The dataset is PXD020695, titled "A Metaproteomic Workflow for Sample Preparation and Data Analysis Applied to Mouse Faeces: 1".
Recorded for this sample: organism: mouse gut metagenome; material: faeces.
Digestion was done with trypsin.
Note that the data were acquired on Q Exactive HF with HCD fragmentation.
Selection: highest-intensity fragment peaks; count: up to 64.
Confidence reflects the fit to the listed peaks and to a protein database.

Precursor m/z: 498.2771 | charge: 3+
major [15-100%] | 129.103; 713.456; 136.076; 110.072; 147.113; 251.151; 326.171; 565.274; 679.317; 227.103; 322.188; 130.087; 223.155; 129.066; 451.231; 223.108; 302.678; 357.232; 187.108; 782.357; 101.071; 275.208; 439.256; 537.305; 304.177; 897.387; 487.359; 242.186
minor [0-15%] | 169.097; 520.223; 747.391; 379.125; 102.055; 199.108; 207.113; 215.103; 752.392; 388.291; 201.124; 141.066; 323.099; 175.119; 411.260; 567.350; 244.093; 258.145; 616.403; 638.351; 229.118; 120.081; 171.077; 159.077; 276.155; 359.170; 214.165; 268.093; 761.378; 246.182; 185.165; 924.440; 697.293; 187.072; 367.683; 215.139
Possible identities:
* HLAENNTPEVLKK	99%
Modified residues: none
Molecular formula: C65H109N19O21
Monoisotopic mass: 1491.8045 Da
Mass error: +3.3 ppm
Explained intensity: 62%
Backbone bonds with an ion: 11 of 12
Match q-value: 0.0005
Order taken from the database: H1-L2
Explained peaks: y1-H2O (129.10); y6 (713.46); immonium H (110.07); y1 (147.11); b2 (251.15); internal-PEV (326.17); b5 (565.27); b6 (679.32); internal-PE (227.10); b3 (322.19); y1-NH3 (130.09); a2 (223.16); b4 (451.23); y6++ (357.23); y2 (275.21); internal-PEVL (439.26); b3-H2O (304.18); y4 (487.36); internal-LK (242.19); immonium E (102.06); internal-TP (199.11); y3 (388.29); internal-EV-CO (201.12); internal-PEVLK (567.35); internal-EN (244.09); y5 (616.40); internal-EV (229.12)